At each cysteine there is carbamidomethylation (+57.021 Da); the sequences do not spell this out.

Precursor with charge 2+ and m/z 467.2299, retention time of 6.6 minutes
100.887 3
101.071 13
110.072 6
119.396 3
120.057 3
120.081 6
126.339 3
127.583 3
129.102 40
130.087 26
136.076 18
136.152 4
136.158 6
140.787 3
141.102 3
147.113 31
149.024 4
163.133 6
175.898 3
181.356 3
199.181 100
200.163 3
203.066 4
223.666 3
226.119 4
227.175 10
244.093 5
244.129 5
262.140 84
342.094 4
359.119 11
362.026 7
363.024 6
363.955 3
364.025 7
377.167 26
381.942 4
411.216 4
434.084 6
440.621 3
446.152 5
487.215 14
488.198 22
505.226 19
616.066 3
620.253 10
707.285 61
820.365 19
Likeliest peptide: KDGEEIDK (confidence 0.85)
Matched intensity: 30%; Backbone bonds with an ion: 3 of 7; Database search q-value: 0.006; Taxon: Mus musculus; Neutral mass: 932.445 Da
What each peak is:
y1 147.113
y2 262.140
b2 244.129
y1-H2O 129.102
y1-NH3 130.087
b2-H2O 226.119

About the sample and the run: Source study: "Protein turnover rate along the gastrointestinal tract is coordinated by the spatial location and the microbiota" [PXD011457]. Sampled organism(s): Mus musculus. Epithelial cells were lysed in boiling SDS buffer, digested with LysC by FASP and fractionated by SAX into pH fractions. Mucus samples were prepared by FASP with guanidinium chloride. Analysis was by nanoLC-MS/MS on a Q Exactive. Sample details: fraction: SAX fraction pH 3. Precursor fragmentation: HCD.